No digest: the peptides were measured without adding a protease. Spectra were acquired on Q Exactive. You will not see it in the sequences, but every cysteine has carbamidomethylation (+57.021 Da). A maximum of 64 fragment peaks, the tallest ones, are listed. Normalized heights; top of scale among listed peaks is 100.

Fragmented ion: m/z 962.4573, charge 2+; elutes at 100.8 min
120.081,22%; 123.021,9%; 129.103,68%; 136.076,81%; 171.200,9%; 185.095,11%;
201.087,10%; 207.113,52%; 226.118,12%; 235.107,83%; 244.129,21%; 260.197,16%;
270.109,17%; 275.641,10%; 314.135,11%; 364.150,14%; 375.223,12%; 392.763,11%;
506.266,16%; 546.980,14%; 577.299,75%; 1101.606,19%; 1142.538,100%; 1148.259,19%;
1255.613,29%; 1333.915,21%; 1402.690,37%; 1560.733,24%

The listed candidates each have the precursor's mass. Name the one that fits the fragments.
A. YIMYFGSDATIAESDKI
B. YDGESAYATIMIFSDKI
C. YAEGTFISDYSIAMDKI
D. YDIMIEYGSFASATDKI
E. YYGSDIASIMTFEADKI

C: YAEGTFISDYSIAMDKI. Matched ions (b and y): 2 for A, 2 for B, 9 for C, 2 for D and 2 for E.

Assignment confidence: 99%
Assignments: imm F (120.081), imm Y (136.076), internal-AE (201.087), a2 (207.113), b2 (235.107), internal-DK (244.129), y2 (260.197), b3 (364.150), y3 (375.223), y4 (506.266), y5 (577.299), y10 (1142.538), y11 (1255.613), y12 (1402.690)